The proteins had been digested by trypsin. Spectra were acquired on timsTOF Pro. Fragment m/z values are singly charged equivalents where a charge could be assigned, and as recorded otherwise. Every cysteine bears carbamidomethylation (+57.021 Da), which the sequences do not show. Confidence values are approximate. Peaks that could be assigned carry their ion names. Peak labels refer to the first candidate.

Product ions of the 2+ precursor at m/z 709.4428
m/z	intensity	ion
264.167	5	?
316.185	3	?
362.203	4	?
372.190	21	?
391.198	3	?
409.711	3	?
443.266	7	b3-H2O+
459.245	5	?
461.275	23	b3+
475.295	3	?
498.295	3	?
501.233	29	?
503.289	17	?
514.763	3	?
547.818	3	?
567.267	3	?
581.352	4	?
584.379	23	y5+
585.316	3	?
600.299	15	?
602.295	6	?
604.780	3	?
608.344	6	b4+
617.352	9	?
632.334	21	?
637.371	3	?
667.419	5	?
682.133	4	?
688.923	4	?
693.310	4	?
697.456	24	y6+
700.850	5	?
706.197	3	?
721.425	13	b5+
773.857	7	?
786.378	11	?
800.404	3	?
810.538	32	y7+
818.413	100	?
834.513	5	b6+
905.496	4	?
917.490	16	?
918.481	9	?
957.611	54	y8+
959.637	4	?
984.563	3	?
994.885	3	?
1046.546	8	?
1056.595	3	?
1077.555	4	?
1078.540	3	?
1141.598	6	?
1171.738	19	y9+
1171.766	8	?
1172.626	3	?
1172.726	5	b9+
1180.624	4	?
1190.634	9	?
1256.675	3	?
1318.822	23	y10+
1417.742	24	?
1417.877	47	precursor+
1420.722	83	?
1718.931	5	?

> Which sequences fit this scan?
- VFK(hib)FIIPQIVK - 0.90

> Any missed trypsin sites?
No missed sites.

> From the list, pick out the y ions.
y5, y6, y7, y8, y9 and y10.

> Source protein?
L-lactate dehydrogenase B chain (Ldhb, P16125), residues 117 to 127.